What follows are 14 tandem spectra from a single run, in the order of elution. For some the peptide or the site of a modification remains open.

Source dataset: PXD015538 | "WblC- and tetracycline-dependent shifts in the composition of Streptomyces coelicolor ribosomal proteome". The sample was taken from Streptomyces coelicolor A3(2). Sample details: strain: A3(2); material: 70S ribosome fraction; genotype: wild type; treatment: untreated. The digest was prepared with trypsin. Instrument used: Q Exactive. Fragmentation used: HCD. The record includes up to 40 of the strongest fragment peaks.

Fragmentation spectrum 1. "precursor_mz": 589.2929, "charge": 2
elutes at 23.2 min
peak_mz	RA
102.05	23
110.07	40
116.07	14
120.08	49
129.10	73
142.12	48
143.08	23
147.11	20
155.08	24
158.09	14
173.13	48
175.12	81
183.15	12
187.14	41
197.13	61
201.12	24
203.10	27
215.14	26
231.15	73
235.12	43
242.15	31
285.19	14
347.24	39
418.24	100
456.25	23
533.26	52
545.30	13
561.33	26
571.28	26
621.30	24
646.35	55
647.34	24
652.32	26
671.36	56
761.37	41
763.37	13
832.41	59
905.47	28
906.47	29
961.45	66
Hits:
1. LTEADIDATAR picked at isotope +2 [probable]
Bonds covered: 7 of 10 | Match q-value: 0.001 | Protein match: Signal recognition particle protein (ffh, O69874) | Taxon: Streptomyces coelicolor | Neutral mass: 1176.571 Da (M+2 peak)
Peak labels:
mz,ion
102.05,imm. E
158.09,y1-17
175.12,y1
187.14,a2
197.13,b2-18
215.14,b2
418.24,y4
533.26,y5
646.35,y6
761.37,y7
832.41,y8
961.45,y9

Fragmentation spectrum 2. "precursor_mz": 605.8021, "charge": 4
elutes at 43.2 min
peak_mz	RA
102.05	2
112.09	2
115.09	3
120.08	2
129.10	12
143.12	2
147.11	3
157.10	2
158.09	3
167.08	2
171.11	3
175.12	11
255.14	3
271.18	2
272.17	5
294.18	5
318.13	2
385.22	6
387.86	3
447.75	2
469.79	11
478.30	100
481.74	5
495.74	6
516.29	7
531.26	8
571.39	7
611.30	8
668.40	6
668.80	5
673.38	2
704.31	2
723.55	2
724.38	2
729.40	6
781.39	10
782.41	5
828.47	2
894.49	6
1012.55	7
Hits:
1. QRRQEYEAM[Oxidation]QAPSVGGVMLPR picked at isotope +1 [probable]
Bonds covered: 9 of 20 | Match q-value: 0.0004 | Protein match: Translation initiation factor IF-2 (infB, Q8CJQ8) | Taxon: Streptomyces coelicolor | Neutral mass: 2419.179 Da (M+1 peak)
Peak labels:
mz,ion
102.05,imm. E
112.09,imm. R-17
158.09,y1-17
175.12,y1
255.14,y2-17
272.17,y2
495.74,b7^2
516.29,y4
531.26,b8^2
668.80,b10^2
704.31,b11^2
729.40,y7
828.47,y8
1012.55,y10

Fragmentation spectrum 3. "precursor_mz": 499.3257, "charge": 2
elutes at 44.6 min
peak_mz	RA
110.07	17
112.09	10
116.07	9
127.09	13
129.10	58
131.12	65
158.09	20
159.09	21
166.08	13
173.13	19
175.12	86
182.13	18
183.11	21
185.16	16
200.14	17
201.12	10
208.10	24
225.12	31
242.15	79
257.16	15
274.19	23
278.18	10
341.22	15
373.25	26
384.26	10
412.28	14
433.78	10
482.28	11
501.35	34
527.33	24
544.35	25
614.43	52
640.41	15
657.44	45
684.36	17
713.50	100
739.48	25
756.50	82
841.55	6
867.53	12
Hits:
1. IQVIK[Carbamyl]VVR [probable]
Bonds covered: 6 of 7 | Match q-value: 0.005 | Protein match: Large ribosomal subunit protein bL12 (rplL, P41102) | Taxon: Streptomyces coelicolor | Neutral mass: 996.637 Da
Peak labels:
mz,ion
112.09,imm. R-17
158.09,y1-17
175.12,y1
225.12,b2-17
242.15,b2
257.16,y2-17
274.19,y2
341.22,b3
373.25,y3
384.26,int(VIK[Carbamyl])
527.33,y4-17
544.35,y4
640.41,y5-17
657.44,y5
739.48,y6-17
756.50,y6
867.53,y7-17

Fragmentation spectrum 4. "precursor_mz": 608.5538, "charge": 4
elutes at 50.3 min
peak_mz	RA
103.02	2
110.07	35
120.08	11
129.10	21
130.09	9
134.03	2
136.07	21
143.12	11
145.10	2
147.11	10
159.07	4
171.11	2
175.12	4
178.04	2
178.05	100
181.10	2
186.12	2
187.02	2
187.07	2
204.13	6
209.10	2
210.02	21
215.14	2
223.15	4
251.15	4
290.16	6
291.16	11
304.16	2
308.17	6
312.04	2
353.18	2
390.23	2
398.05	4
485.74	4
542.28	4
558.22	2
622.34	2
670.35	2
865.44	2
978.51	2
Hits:
1. GLHKADTTADAYAHIQEAFVSGK picked at isotope +1 [probable]
Bonds covered: 7 of 22 | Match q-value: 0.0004 | Protein match: Maltose-binding protein (malE, Q7AKP1) | Taxon: Streptomyces coelicolor | Neutral mass: 2430.186 Da (M+1 peak)
Peak labels:
mz,ion
110.07,imm. H
120.08,imm. F
129.10,y1-18
130.09,y1-17
136.07,imm. Y
143.12,a2
147.11,y1
159.07,int(AD-28)
171.11,b2
186.12,y2-18
187.07,int(AD)
204.13,y2
209.10,int(AH)
223.15,int(LH-28)
251.15,int(LH)
290.16,b3-18
291.16,y3
308.17,b3
353.18,b7-18^2
390.23,y4
978.51,y9

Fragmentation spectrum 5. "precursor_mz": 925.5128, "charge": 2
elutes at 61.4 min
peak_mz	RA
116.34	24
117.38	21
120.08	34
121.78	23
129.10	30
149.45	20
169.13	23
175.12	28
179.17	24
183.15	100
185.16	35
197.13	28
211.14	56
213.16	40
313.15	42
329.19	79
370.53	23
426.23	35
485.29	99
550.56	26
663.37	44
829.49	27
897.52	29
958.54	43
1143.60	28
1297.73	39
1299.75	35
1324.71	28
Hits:
1. SGAPIVPVAVLGSTDRPGR picked at isotope +1 [probable]
Bonds covered: 6 of 18 | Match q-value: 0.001 | Protein match: Transferase (SCO1759, Q9EWW7) | Taxon: Streptomyces coelicolor | Neutral mass: 1849.011 Da (M+1 peak)
Peak labels:
mz,ion
175.12,y1
313.15,b4
329.19,y3
426.23,b5
485.29,y4
1324.71,y13

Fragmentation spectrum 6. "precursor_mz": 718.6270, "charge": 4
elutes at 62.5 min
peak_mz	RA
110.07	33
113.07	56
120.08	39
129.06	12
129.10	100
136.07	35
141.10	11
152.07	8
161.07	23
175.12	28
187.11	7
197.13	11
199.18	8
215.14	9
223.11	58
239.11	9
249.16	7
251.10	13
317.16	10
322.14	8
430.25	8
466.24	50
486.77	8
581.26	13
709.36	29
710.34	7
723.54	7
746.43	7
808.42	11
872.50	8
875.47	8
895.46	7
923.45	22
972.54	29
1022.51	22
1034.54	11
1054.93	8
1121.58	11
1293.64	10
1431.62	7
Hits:
1. [Carbamidomethyl]-MKIILTHEVSGLGAAGDVVDVKDGYAR [unlikely]
2. MK[Carbamidomethyl]IILTHEVSGLGAAGDVVDVKDGYAR [unlikely]
3. M[Carbamidomethyl]KIILTHEVSGLGAAGDVVDVKDGYAR [unlikely]
Neutral mass: 2870.479 Da
Peak labels, assuming the first:
mz,ion
110.07,imm. H
136.07,imm. Y
161.07,a1
175.12,y1
317.16,b2
430.25,b3
466.24,y4
581.26,y5
709.36,y6
808.42,y7
923.45,y8
1022.51,y9
1121.58,y10
1293.64,y12

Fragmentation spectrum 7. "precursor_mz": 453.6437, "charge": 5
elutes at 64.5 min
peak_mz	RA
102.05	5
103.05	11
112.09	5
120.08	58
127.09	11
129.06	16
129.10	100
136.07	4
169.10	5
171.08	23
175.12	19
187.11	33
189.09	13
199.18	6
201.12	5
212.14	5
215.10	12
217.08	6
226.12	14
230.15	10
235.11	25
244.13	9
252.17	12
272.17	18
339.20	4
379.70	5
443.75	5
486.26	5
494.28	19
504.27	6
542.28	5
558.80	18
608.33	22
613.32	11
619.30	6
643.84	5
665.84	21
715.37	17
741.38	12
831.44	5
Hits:
1. TDFDKLIVDVETKQAMRPR picked at isotope +2 [confident]
Bonds covered: 11 of 18 | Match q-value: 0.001 | Protein match: DNA-directed RNA polymerase subunit alpha (rpoA, P60312) | Taxon: Streptomyces coelicolor | Neutral mass: 2263.182 Da (M+2 peak)
Peak labels:
mz,ion
102.05,imm. E
112.09,imm. R-17
120.08,imm. F
175.12,y1
187.11,y4^3
189.09,a2
212.14,int(TK-18)
215.10,int(VD)
217.08,b2
230.15,int(TK)
244.13,int(DK)
272.17,y2
379.70,y6^2
443.75,y7^2
494.28,y8^2
504.27,int(FDKL)
542.28,y4-17
558.80,y9^2
608.33,y10^2
613.32,y5-17
665.84,y11^2
715.37,y12^2
741.38,y6-17

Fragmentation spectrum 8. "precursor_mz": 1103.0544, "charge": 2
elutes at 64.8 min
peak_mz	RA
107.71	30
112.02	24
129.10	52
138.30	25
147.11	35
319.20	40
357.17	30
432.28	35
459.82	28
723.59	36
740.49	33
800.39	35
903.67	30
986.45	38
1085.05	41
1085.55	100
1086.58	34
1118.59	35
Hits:
1. GEADRLSAADSLTEIQDITAK picked at isotope +1 [probable]
Bonds covered: 4 of 20 | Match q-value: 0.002 | Protein match: Lipoprotein oligopeptide binding protein (SCO1655, Q9RJ53) | Taxon: Streptomyces coelicolor | Neutral mass: 2204.094 Da (M+1 peak)
Peak labels:
mz,ion
129.10,y1-18
147.11,y1
319.20,y3
357.17,int(IQD)
432.28,y4
986.45,b10

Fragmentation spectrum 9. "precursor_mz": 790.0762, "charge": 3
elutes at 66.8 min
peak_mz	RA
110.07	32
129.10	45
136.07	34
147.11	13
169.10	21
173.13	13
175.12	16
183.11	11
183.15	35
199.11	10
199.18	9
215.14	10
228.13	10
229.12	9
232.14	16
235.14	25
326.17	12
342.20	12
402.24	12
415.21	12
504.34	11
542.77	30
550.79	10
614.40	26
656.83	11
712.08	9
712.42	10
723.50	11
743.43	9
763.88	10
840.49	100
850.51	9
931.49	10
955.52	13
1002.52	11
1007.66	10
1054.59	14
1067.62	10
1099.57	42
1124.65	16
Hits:
1. VYGRPM[Oxidation]HLNLDVDPEVLGGIR picked at isotope +2 [probable]
Bonds covered: 8 of 20 | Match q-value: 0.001 | Protein match: ATP synthase subunit delta (atpH, Q9K4D6) | Taxon: Streptomyces coelicolor | Neutral mass: 2367.207 Da (M+2 peak)
Peak labels:
mz,ion
110.07,imm. H
136.07,imm. Y
175.12,y1
228.13,int(LN)
229.12,int(LD)
235.14,a2
326.17,int(PEV)
342.20,int(EVL)
402.24,y4
542.77,b9^2
614.40,y6
656.83,b11^2
743.43,y7
763.88,b13^2
840.49,y8
955.52,y9
1002.52,b18-18^2
1054.59,y10

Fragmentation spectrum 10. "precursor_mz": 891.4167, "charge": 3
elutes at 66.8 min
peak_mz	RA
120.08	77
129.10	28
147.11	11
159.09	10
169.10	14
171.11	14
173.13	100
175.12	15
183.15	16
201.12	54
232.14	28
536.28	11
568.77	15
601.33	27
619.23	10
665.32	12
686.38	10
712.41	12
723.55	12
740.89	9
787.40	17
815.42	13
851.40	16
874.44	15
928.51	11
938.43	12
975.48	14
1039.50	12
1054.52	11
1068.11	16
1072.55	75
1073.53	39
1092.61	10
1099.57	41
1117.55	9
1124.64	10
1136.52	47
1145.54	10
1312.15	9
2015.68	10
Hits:
1. TVESIREIGC[Carbamidomethyl]FNEPTSWETM[Oxidation]IR picked at isotope +1 [probable]
Bonds covered: 11 of 21 | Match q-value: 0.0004 | Neutral mass: 2671.228 Da (M+1 peak)
Peak labels:
mz,ion
120.08,imm. F
159.09,imm. W
171.11,int(IG)
173.13,a2
175.12,y1
201.12,b2
536.28,y4
568.77,y9^2
601.33,y5-64
665.32,y5
686.38,b6
787.40,y6-64
815.42,b7
851.40,y6
874.44,y7-64
928.51,b8
938.43,y7
975.48,y8-64
1117.55,a10
1136.52,y9
1145.54,b10

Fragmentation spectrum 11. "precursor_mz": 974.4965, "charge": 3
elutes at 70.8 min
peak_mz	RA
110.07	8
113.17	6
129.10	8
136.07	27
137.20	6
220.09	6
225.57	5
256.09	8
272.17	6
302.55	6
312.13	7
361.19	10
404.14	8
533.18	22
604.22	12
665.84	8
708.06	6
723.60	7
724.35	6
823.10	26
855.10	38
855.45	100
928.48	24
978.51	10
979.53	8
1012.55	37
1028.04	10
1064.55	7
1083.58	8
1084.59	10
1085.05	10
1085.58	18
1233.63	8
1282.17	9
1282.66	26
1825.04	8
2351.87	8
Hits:
1. GGDGAPPTVDVVHAIQYQTARPVTEWR picked at isotope +1 [possible]
Neutral mass: 2920.468 Da (M+1 peak)
Peak labels:
mz,ion
110.07,imm. H
136.07,imm. Y
361.19,y2
928.48,y15^2
1085.05,y18^2
1233.63,y21^2
1282.17,y22^2
1282.66,y22^2 M+1

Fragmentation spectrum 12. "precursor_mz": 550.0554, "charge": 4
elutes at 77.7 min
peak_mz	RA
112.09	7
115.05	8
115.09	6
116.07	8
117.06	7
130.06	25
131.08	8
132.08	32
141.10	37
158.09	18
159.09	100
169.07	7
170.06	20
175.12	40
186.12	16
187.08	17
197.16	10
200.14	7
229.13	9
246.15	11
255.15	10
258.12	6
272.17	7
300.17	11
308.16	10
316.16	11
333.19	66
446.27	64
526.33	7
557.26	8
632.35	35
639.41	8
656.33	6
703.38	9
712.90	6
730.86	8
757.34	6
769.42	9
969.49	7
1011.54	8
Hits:
1. [Carbamidomethyl]-KNLLLVVDRADEAAWLSAR [probable]
2. K[Carbamidomethyl]NLLLVVDRADEAAWLSAR [unlikely]
Bonds covered: 10 of 18 | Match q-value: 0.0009 | Protein match: Large ribosomal subunit protein uL4 (rplD, Q9L0D9) | Taxon: Streptomyces coelicolor | Neutral mass: 2196.192 Da
Peak labels, assuming the first:
mz,ion
112.09,imm. R-17
158.09,y1-17
159.09,imm. W
175.12,y1
186.12,b1
229.13,y2-17
246.15,y2
258.12,int(AW)
272.17,a2
300.17,b2
308.16,y5-17^2
316.16,y3-17
333.19,y3
446.27,y4
526.33,b4
632.35,y5
639.41,b5
703.38,y6

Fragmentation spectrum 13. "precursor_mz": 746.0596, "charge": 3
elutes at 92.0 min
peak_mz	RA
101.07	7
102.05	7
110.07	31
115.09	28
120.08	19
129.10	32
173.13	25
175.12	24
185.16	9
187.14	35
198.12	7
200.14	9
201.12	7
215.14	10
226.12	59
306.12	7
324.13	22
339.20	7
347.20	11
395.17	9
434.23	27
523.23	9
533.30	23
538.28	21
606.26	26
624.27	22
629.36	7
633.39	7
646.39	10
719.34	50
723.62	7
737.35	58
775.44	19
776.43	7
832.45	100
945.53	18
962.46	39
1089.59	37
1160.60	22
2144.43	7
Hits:
1. DAHAQTLPQLAGSLGELVSTAR picked at isotope +1 [confident]
Bonds covered: 16 of 21 | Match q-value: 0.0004 | Protein match: Dihydrolipoamide acetyltransferase component of pyruvate dehydrogenase complex (bkdC1, Q9XA62) | Taxon: Streptomyces coelicolor | Neutral mass: 2235.157 Da (M+1 peak)
Peak labels:
mz,ion
101.07,imm. Q
102.05,imm. E
110.07,imm. H
173.13,int(SL-28)
175.12,y1
187.14,int(TL-28)
198.12,int(PQ-28)
201.12,int(SL)
215.14,int(TL)
226.12,int(PQ)
306.12,b3-18
324.13,b3
339.20,int(LPQ)
347.20,y3
395.17,b4
434.23,y4
523.23,b5
533.30,y5
538.28,b10^2
606.26,b6-18
624.27,b6
629.36,y6-17
646.39,y6
719.34,b7-18
737.35,b7
775.44,y7
832.45,y8
945.53,y9
962.46,b9
1089.59,y11
1160.60,y12

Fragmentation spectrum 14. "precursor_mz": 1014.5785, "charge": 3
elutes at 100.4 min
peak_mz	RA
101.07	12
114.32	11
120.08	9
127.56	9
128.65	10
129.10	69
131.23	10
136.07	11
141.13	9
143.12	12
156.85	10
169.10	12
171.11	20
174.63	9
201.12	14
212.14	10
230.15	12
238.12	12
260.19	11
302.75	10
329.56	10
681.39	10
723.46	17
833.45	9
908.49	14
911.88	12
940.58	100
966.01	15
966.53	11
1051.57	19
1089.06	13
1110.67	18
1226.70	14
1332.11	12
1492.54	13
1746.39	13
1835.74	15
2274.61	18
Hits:
1. VAGTKEFVTALQLDTKLDGIPASVLAAALK picked at isotope +1 [possible]
Neutral mass: 3040.714 Da (M+1 peak)
Peak labels:
mz,ion
101.07,imm. Q
120.08,imm. F
129.10,y1-18
143.12,a2
171.11,b2
260.19,y2
908.49,b17^2
940.58,y10
966.01,b18^2
1110.67,y12